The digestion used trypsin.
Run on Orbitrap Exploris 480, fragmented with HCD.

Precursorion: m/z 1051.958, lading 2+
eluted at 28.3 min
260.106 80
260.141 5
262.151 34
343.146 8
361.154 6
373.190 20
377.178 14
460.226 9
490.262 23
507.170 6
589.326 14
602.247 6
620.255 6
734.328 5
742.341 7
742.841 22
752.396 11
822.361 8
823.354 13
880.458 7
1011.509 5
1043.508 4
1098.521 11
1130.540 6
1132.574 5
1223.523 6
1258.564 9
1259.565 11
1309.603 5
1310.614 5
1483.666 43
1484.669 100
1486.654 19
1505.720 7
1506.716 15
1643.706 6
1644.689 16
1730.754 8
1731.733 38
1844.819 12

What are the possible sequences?
MQISC(+57.02)PQC(+57.02)SMQYVLDSR (0.99)

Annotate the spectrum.
b2 260.106, y12 1483.666, y2 262.151, y4 490.262, b3 373.190, y5 589.326, y3 377.178, y10 13C 1259.565, y6 752.396, y9 1098.521, y10 1258.564, b4 460.226, y13²⁺ 822.361, y14 1730.754, ISC(+57.02)-H2O internal 343.146, y12²⁺ 742.341, y7 880.458, b5 620.255, b5-H2O 602.247, ISC(+57.02) internal 361.154, y13 1643.706, QC(+57.02)SM internal 507.170, y8 1011.509

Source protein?
Zinc finger/thioredoxin putative domain-containing protein (MXAN_3468, Q1D6Q8), residues 1 to 17.